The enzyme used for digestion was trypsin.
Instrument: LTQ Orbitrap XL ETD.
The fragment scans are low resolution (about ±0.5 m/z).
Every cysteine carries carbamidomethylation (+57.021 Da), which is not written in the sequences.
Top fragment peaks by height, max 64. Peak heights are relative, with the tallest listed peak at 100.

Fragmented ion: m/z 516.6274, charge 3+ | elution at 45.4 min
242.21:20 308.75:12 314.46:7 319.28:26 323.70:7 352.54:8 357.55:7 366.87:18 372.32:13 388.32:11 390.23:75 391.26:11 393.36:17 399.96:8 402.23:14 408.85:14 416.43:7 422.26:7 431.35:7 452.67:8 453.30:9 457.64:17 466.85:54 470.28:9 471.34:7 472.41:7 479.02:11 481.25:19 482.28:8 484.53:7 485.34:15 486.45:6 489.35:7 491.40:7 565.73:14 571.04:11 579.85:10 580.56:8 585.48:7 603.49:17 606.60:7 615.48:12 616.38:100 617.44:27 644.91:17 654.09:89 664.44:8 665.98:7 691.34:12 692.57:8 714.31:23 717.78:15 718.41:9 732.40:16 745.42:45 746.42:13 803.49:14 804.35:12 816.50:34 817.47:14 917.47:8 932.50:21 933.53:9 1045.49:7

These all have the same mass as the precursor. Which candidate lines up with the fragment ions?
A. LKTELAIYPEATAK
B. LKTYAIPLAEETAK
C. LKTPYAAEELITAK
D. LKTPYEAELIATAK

D = LKTPYEAELIATAK. Number of matched b and y ions: 16 for A, 8 for B, 10 for C and 21 for D.

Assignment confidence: very strong, 99%
Labelled peaks: b2 at 242.21 | y6^2 at 308.75 | y3 at 319.28 | b6^2 at 366.87 | y4 at 390.23 | y4 iso1 at 391.26 | b7-18^2 at 393.36 | b7^2 at 402.23 | y8^2 at 408.85 | b4-18 at 422.26 | b8^2 at 466.85 | y5-18 at 485.34 | y5-18 iso1 at 486.45 | b10-18^2 at 571.04 | b10^2 at 579.85 | y11^2 or b5 at 603.49 | b11^2 at 615.48 | y6 at 616.38 | y6 iso1 at 617.44 | y12^2 at 654.09 | b12^2 at 665.98 | b6-18 at 714.31 | y13^2 at 717.78 | b6 at 732.40 | y7 at 745.42 | y7 iso1 at 746.42 | b7 at 803.49 | y8 at 816.50 | y8 iso1 at 817.47 | b8 at 932.50 | b8 iso1 at 933.53 | b9 at 1045.49